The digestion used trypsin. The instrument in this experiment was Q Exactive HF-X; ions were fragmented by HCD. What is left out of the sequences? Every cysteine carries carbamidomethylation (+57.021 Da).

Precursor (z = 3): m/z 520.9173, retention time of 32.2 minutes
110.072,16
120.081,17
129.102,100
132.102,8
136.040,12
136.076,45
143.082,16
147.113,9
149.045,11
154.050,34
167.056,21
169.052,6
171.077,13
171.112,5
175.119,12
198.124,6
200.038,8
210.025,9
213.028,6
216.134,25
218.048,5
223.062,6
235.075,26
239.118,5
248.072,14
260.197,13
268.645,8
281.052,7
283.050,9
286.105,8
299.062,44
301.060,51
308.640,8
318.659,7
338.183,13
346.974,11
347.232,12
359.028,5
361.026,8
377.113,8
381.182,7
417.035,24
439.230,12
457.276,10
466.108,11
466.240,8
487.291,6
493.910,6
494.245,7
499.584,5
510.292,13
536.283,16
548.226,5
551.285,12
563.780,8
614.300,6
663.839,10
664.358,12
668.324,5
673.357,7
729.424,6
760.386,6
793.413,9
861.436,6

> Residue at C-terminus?
Leucine or isoleucine, L/I.

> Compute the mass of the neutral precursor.
Neutral mass: 1559.730 Da; formula: (m/z − 1.00728) × 3.

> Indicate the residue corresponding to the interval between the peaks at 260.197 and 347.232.
Subtraction gives 87.035, which matches the residue mass of serine (S) (87.032).

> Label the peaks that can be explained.
132.102 (y1), 260.197 (y2), 347.232 (y3), 510.292 (y4), 673.357 (y5), 760.386 (y6), 861.436 (y7), 563.780 (y9^2), 614.300 (y10^2), 663.839 (y11^2), 235.075 (b2), 171.077 (b2-64), 499.584 (parent-64^3), 338.183 (int VTH), 466.240 (int VTHQ), 110.072 (imm. H), 136.076 (imm. Y)

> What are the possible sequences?
SM[Oxidation]VTHQTSYYSKL 0.99